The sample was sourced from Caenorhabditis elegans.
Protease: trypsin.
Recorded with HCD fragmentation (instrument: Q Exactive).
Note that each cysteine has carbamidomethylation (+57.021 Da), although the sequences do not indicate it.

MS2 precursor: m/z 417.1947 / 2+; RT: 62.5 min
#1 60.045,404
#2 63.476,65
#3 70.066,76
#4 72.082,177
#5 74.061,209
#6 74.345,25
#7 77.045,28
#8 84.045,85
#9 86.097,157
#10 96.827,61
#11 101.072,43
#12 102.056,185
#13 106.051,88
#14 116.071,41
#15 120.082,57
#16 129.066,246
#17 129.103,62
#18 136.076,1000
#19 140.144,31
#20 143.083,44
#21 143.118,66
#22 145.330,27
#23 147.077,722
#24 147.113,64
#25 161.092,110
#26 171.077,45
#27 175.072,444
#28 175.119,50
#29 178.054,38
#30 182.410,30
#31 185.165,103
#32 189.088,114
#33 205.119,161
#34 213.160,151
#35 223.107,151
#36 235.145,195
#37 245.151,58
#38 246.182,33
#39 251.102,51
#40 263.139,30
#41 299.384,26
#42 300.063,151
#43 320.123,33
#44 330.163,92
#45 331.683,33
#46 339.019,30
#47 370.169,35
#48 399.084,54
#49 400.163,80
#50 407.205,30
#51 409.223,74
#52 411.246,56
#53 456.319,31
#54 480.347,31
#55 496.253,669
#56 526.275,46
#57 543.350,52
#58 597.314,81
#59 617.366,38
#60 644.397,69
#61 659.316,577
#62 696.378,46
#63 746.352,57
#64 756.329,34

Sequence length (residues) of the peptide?
It contains 7 residues.

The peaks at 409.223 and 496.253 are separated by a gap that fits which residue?
Gap: 87.030 | Match: serine (S) | Residue mass: 87.032

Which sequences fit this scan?
1) SSYSRFS - fairly confident, 95%

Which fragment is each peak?
60.05: a1, 106.05: y1, 120.08: imm(F), 136.08: imm(Y), 147.08: a2, 175.07: b2, 223.11: SY-CO internal, 251.10: SY internal, 320.12: b3-H2O, 330.16: y5^2, 407.21: YSR internal, 409.22: y3, 496.25: y4, 659.32: y5, 746.35: y6

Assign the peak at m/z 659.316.
That's y5 at m/z 659.316, in other words the last 5 residues (YSRFS), charge 1+.

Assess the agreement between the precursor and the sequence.
The expected m/z is 417.1930, making the error +4.0 ppm.

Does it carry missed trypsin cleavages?
1 left uncut: after R5.